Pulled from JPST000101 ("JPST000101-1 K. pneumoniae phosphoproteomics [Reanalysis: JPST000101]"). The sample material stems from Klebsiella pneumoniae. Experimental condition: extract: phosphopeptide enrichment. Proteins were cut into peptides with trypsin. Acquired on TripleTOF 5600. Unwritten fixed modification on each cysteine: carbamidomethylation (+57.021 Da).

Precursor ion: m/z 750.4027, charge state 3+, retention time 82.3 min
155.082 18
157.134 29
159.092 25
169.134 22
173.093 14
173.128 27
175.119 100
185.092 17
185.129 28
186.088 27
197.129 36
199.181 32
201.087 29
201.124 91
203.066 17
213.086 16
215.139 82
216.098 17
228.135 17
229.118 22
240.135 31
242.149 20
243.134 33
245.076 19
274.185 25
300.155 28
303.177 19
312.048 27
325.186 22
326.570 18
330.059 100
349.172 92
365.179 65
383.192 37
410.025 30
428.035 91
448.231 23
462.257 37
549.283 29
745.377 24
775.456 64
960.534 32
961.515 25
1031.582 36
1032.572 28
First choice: EIASIFSDELIANALSLISDK (90%)
Modifications: none | Molecular formula: C100H165N23O35 | Mass error: +1.1 ppm | Bond coverage: 6 of 20 | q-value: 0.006
Annotation:
349.17  y(3)
462.26  y(4)
775.46  y(7)
960.53  y(9)
1031.58  y(10)
243.13  b(2)
383.19  b(4)-H2O
215.14  a(2)